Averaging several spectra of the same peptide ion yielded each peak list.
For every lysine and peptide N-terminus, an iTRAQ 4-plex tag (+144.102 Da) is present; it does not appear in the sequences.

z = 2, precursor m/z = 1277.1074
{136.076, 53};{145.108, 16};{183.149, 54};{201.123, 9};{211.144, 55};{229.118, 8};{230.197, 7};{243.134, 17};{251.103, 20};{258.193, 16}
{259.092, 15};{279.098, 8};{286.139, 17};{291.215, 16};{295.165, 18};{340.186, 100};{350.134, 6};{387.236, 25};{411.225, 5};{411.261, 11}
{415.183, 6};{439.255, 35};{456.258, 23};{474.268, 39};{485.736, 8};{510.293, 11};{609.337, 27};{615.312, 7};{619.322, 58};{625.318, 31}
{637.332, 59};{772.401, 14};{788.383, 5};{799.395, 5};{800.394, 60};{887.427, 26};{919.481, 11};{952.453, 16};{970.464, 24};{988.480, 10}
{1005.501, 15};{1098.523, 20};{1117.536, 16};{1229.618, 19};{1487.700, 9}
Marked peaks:
295.165	y2
919.481	y8
258.193	b1
387.236	b2
474.268	b3
637.332	b4
800.394	b5
887.427	b6
988.480	b7
1229.618	b9
1487.700	b11
456.258	b3-H2O
619.322	b4-H2O
970.464	b7-H2O
1098.523	b8-H2O
230.197	a1
609.337	a4
772.401	a5
183.149	internal PL-CO
201.123	internal EV-CO
211.144	internal PL
229.118	internal EV
243.134	internal IE
251.103	internal SY
259.092	internal EE
279.098	internal DY
286.139	internal VAD
340.186	internal PLE
350.134	internal ADY
415.183	internal EVAD
439.255	internal PLEV
510.293	internal PLEVA
625.318	internal PLEVAD
136.076	Imm-Y
145.108	whole tag
Best match: IESYYSTQIEEM(ox)PLEVADYL (prob. 0.99)
Share of listed intensity explained: 90%
Order not fixed by the main ion series: Q8-I9, P13-D18, Y19-L20

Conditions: This sample is of Plasmodium falciparum origin. Which fragmentation method? HCD.